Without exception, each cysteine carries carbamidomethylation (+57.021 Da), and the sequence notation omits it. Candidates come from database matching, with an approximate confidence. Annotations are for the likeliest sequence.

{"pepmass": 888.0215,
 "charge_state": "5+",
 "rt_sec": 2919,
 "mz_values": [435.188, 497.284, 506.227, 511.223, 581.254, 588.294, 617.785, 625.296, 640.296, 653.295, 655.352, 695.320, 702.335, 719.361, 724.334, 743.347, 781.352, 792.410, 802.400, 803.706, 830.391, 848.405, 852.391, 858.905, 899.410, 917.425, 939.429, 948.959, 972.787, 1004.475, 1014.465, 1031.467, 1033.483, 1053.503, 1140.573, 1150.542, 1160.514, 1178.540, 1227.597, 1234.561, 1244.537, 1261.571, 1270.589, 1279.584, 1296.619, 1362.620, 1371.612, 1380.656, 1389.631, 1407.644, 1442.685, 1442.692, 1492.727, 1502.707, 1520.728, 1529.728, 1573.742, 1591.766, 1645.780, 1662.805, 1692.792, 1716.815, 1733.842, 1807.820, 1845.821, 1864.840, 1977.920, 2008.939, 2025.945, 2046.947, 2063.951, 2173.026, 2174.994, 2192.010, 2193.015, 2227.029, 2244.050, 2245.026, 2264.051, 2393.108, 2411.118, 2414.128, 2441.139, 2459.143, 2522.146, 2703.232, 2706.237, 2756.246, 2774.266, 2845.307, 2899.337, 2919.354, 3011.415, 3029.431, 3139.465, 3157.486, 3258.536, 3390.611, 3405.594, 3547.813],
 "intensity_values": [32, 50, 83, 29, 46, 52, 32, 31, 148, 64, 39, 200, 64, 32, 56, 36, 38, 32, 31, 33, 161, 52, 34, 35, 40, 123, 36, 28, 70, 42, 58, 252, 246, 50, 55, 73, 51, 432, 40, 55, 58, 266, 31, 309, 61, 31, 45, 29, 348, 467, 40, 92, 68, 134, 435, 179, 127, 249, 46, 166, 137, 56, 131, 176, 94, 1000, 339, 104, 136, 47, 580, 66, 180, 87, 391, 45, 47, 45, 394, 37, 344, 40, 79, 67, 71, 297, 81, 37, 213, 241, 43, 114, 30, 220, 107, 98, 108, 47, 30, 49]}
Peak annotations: internal AAYE 435.188; y4 497.284; internal AYEF 511.223; b10-NH3++ 581.254; b5 588.294; b11++ 640.296; y6 655.352; b12-H2O++ 695.320; b6 702.335; y7 792.410; a7 802.400; b7 830.391; b16-NH3++ 858.905; b8-H2O 899.410; b8 917.425; b17++ 948.959; y27+++ 972.787; b18-H2O++ 1004.475; b9 1031.467; y10 1140.573; a10 1150.542; b10 1178.540; y11 1227.597; b11-H2O 1261.571; y23++ 1270.589; b11 1279.584; b12-H2O 1389.631; b12 1407.644; y13 1442.685; a13 1492.727; b13-H2O 1502.707; b13 1520.728; y14 1529.728; b14-H2O 1573.742; b14 1591.766; b15-NH3 1645.780; b15 1662.805; y15 1692.792; b16-NH3 1716.815; b16 1733.842; y16 1807.820; y17 1864.840; y18 1977.920; b18-NH3 2008.939; b18 2025.945; y19-H2O 2046.947; b19 2173.026; y20-H2O 2174.994; y20 2193.015; b20-NH3 2227.029; b20 2244.050; y21 2264.051; y22-H2O 2393.108; y22 2411.118; b22-H2O 2441.139; b22 2459.143; y23-H2O 2522.146; y24 2703.232; y25-H2O 2756.246; y25 2774.266; y26 2845.307; y27-NH3 2899.337; y28-H2O 3011.415; y28 3029.431; y29-H2O 3139.465; y29 3157.486; y30 3258.536; y31 3405.594
ID: RPNGYNQSNFTQIAAAYEFAQSIGDYSTNSPNHHGTPPQR (confidence 99%)
PTMs: none; Chemical formula: C192H279N59O64; Explained intensity: 81%; Backbone bonds with an ion: 27 of 39; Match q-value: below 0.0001; Neutral mass: 4435.071 Da

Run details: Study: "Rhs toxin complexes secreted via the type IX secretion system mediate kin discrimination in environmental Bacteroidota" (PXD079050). Taxon: Chryseobacterium nematophagum. The sample: material: culture supernatant (secreted proteins); genotype: wild type; time: overnight culture; extract: TCA precipitation. Digestion of the proteins employed trypsin. The instrument in this experiment was timsTOF HT.